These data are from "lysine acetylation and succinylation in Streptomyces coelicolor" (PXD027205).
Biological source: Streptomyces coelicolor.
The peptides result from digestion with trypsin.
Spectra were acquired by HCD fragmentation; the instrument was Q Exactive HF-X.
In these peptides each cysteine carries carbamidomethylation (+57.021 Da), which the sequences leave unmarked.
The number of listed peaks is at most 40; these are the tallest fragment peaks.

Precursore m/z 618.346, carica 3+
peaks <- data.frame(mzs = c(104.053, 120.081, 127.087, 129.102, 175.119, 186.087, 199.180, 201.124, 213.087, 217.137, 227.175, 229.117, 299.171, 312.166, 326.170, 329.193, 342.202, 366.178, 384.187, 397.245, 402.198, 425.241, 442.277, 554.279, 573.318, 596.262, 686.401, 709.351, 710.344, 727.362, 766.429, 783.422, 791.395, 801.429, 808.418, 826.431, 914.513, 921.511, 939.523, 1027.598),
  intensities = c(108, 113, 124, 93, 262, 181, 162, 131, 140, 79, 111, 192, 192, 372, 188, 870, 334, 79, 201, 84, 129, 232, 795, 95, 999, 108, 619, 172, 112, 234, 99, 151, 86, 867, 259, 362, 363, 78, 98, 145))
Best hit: ETK(carb)PDLVLLDLMLPGR
Estimated probability: 0.90
Monoisotopic mass: 1852.0128 Da
Intensity explained: 87%
Protein: DNA-binding response regulator MtrA (SCO3013, Q9KYW8)
Taxon: Streptomyces coelicolor
Measured neutral mass: 1852.016 Da
Order taken from the database: E1-K3, P4-L6, P14-G15
Peak assignments:
104.053,imm M
175.119,y1
199.180,internal-LL-CO
201.124,internal-DL-CO
213.087,b2-H2O
227.175,internal-LL
229.117,internal-DL
312.166,y3-NH3
326.170,internal-PDL
329.193,y3
342.202,internal-LLD
384.187,b3-H2O
402.198,b3
425.241,internal-PDLV
442.277,y4
573.318,y5
596.262,b5-H2O
686.401,y6
709.351,b6-H2O
727.362,b6
783.422,y7-H2O
801.429,y7
808.418,b7-H2O
826.431,b7
914.513,y8
921.511,b8-H2O
939.523,b8
1027.598,y9